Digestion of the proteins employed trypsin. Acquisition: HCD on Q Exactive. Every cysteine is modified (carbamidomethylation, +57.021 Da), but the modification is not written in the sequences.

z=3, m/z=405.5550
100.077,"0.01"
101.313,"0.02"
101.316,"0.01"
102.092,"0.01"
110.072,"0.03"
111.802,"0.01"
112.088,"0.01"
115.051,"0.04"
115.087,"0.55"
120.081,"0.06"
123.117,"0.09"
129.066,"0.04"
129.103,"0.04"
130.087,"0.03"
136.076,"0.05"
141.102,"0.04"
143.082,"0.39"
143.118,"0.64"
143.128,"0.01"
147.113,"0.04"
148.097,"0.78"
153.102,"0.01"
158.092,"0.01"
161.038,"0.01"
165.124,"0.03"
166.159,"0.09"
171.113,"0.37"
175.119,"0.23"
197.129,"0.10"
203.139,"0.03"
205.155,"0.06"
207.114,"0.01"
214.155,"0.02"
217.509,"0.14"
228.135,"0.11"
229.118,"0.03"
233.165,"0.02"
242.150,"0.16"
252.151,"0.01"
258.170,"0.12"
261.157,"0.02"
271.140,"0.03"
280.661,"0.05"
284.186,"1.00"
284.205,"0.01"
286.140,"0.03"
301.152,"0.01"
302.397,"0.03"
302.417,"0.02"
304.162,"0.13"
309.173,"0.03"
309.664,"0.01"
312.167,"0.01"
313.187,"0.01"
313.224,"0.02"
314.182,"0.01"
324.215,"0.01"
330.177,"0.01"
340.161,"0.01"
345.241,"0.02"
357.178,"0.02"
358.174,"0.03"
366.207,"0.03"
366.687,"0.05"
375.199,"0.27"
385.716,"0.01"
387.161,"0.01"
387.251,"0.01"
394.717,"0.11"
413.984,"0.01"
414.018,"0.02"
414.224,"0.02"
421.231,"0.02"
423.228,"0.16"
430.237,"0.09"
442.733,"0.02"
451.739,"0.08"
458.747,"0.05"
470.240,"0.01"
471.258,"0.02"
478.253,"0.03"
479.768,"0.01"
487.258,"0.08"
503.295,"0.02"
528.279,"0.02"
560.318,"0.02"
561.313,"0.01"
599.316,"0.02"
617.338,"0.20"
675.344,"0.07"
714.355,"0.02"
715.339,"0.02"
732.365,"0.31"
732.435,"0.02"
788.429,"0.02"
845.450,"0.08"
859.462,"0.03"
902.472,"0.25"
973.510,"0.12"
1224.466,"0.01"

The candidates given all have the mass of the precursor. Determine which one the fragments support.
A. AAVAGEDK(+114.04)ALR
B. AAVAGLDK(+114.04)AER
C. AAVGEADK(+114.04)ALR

AAVAGLDK(+114.04)AER (B).

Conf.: 0.99
Identified fragments:
112.09,imm. R-NH3
115.09,a2
143.08,b2
158.09,y1-NH3
175.12,y1
214.16,a3
228.14,internal VAG
242.15,b3
286.14,internal GLD
304.16,y2
309.17,y4++
313.19,b4
357.18,internal AGLD
358.17,y3-NH3
366.69,y5++
375.20,y3
414.22,y6-H2O++
423.23,y6++
442.73,y7-H2O++
451.74,y7++
471.26,internal LDK(+114.04)
478.25,y8-H2O++
487.26,y8++
528.28,y9-NH3++
617.34,y4
714.36,y5-H2O
715.34,y5-NH3
732.37,y5
845.45,y6
902.47,y7
973.51,y8